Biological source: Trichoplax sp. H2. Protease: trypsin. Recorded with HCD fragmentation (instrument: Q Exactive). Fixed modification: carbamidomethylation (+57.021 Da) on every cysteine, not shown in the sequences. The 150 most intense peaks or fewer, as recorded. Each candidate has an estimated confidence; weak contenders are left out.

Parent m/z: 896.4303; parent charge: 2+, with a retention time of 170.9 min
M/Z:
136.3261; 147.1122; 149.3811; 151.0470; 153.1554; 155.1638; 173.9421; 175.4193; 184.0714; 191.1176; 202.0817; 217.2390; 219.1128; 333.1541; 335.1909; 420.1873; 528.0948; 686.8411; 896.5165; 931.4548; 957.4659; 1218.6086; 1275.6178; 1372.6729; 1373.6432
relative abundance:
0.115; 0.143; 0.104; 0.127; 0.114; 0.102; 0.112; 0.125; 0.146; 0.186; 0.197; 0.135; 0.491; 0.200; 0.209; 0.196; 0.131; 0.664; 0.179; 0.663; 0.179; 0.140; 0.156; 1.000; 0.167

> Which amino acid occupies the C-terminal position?
K, that is, lysine.

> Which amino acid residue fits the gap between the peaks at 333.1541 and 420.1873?
The step is 87.0332; serine (S) has residue mass 87.0320 and matches it.

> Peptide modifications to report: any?
Modifications to report: none.

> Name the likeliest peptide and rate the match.
* FANSPGSTVSYQAFSTK, 0.99

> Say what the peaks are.
147.1122 = y1, 184.0714 = int NS-18, 191.1176 = a2, 202.0817 = int NS, 219.1128 = b2, 333.1541 = b3, 335.1909 = y3, 420.1873 = b4, 686.8411 = y13(2+), 931.4548 = y8, 1218.6086 = y11, 1275.6178 = y12, 1372.6729 = y13

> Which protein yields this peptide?
Uncharacterized protein (TRIADDRAFT_54273, B3RRK3, Trichoplax adhaerens), residues 589 to 605.

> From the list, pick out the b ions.
b2, b3 and b4.